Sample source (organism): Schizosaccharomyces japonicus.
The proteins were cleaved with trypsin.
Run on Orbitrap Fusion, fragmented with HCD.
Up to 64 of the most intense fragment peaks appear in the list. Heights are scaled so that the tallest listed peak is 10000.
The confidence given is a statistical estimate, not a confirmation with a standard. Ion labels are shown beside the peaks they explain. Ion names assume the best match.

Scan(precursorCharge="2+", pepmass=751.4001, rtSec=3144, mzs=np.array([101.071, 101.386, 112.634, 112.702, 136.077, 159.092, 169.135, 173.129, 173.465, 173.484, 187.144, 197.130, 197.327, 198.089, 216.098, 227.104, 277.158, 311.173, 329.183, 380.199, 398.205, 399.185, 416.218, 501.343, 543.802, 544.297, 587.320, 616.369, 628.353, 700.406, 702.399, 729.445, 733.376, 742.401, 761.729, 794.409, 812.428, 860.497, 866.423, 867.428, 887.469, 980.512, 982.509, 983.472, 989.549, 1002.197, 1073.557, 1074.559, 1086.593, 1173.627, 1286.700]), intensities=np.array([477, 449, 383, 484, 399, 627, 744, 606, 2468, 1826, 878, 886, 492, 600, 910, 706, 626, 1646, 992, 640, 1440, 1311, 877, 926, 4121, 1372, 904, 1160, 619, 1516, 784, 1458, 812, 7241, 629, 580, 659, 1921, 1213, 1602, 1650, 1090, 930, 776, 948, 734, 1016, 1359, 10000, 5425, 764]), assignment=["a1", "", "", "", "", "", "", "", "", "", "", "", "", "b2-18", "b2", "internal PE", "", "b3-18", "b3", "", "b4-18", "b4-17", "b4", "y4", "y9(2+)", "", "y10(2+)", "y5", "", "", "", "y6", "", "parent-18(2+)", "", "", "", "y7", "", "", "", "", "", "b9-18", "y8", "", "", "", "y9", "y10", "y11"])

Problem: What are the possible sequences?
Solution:
* QSISPEMLDLLQK - 99%

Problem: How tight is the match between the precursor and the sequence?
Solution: m/z calculated: 751.4002. Resulting error: -0.1 ppm.

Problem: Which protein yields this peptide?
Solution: Phosphomannomutase (pmm1, B6K160), residues 30 to 42.